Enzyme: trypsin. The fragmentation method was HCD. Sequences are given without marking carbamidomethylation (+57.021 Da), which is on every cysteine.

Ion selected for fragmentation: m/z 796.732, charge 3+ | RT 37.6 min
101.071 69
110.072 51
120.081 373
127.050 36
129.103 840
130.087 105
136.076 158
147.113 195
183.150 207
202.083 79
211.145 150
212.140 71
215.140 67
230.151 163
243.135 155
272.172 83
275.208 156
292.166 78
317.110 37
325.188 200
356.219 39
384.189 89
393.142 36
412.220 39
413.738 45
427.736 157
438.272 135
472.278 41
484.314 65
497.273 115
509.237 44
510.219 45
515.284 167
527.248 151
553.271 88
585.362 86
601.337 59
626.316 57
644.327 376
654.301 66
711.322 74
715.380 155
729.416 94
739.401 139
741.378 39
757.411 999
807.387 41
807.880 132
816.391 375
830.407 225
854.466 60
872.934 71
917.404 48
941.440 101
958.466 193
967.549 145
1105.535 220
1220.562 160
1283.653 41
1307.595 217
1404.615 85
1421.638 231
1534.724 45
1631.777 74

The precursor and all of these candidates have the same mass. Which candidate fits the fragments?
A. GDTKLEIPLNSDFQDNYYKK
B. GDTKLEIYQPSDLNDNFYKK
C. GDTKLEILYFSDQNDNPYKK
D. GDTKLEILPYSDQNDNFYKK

Choice A, GDTKLEIPLNSDFQDNYYKK. Matched b and y ion counts: 25 for A, 9 for B, 10 for C and 12 for D.

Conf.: 0.99
Peak labels: immonium Q 101.071; immonium F 120.081; y1-H2O 129.103; y1-NH3 130.087; immonium Y 136.076; y1 147.113; IP-CO internal 183.150; NS internal 202.083; IP internal 211.145; TK-H2O internal 212.140; LE-CO internal 215.140; TK internal 230.151; LE internal 243.135; y2 275.208; YK internal 292.166; NSD internal 317.110; PLN internal 325.188; LEI internal 356.219; b4-H2O 384.189; DNY internal 393.142; PLNS internal 412.220; b8²⁺ 427.736; y3 438.272; TKLE internal 472.278; KLEI internal 484.314; b5-H2O 497.273; b5 515.284; PLNSD internal 527.248; y8²⁺ 553.271; y4 601.337; b6-H2O 626.316; b6 644.327; y10²⁺ 654.301; y11²⁺ 711.322; y5 715.380; a7 729.416; b7-H2O 739.401; b7 757.411; y13-H2O²⁺ 807.387; y13-NH3²⁺ 807.880; y13²⁺ 816.391; y6 830.407; b8 854.466; y14²⁺ 872.934; y7-NH3 941.440; y7 958.466; b9 967.549; y8 1105.535; y9 1220.562; b12 1283.653; y10 1307.595; y11-NH3 1404.615; y11 1421.638; y12 1534.724; y13 1631.777